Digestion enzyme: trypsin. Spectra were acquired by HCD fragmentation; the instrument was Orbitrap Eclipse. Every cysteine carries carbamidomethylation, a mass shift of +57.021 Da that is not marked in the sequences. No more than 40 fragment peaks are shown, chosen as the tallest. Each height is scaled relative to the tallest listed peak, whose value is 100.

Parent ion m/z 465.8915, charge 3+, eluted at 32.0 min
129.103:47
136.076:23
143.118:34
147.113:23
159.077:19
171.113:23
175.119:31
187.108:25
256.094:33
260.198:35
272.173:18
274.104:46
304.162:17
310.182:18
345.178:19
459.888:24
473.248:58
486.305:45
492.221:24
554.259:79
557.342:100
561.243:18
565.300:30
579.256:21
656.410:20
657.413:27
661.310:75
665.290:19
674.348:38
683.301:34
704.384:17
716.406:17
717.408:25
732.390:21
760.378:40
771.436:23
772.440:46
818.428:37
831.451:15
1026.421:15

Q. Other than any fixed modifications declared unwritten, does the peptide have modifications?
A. No modifications to list.

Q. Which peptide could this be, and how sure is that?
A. {"QIKPDMESYER": "almost certain"}

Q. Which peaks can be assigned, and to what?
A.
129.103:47 unknown
136.076:23 imm. Y
143.118:34 unknown
147.113:23 unknown
159.077:19 unknown
171.113:23 unknown
175.119:31 y1
187.108:25 unknown
256.094:33 unknown
260.198:35 unknown
272.173:18 unknown
274.104:46 unknown
304.162:17 y2
310.182:18 unknown
345.178:19 unknown
459.888:24 p-H2O+++
473.248:58 unknown
486.305:45 unknown
492.221:24 unknown
554.259:79 y4
557.342:100 unknown
561.243:18 unknown
565.300:30 b5-NH3
579.256:21 unknown
656.410:20 unknown
657.413:27 unknown
661.310:75 unknown
665.290:19 y5-H2O
674.348:38 unknown
683.301:34 y5
704.384:17 unknown
716.406:17 unknown
717.408:25 unknown
732.390:21 unknown
760.378:40 unknown
771.436:23 unknown
772.440:46 unknown
818.428:37 unknown
831.451:15 unknown
1026.421:15 y8
Probably co-isolated: ASDVATLPR, 2+, precursor 465.26. Ions: b2 159.08, y2 272.17, b3 274.10, y4 486.31, y5 557.34, y6 656.41, y7 771.44